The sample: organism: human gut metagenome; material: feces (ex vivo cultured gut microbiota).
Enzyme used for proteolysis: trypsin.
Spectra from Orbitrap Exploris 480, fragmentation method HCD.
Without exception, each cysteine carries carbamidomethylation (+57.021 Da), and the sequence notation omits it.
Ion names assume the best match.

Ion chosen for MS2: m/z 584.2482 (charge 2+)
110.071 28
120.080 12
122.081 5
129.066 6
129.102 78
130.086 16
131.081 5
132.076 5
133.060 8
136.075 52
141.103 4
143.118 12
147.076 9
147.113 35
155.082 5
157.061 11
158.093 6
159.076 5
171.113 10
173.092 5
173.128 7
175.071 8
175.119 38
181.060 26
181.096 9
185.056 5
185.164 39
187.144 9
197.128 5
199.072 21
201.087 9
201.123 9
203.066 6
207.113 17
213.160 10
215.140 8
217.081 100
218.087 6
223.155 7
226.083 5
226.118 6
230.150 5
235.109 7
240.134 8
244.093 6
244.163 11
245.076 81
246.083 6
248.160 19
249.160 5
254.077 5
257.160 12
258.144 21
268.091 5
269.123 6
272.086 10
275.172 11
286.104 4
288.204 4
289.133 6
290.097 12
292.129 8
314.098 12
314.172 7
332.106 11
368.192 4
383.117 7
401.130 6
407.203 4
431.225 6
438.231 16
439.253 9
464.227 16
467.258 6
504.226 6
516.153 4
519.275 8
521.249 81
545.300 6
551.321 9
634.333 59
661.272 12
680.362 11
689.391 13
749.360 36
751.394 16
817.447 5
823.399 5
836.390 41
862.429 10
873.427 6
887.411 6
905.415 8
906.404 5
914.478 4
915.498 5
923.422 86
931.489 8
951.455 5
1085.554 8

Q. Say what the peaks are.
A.
a2 217.081
y9 923.422
y5 521.249
b2 245.076
y6 634.333
y8 836.390
y1 175.119
y7 749.360
y4 464.227
int. SSD 290.097
int. LG-28 143.118
b3-18 314.098
int. SS-18 157.061
b3 332.106
int. LG 171.113
int. SSD-18 272.086
int. SS-28 147.076
int. SS 175.071
y9-18 905.415
y1-17 158.093
a2 iso1 218.087
int. SD 203.066
y2-17 289.133
b4-18 401.130
y5-17 504.226
int. SD-18 185.056
int. GT-28 131.081
y9-17 906.404
int. GT 159.076
b5-18 516.153
y3 407.203

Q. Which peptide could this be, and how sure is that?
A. DESSDLGGTMR [firm, 99%]
Likely co-fragmented peptide: VIKDNTSDQAELYQK/3 at m/z 584.63, with y1 147.113, b2 213.160, y2 275.172, y3 438.231, y4 551.321, y5 680.362, y6 751.394, b8 873.427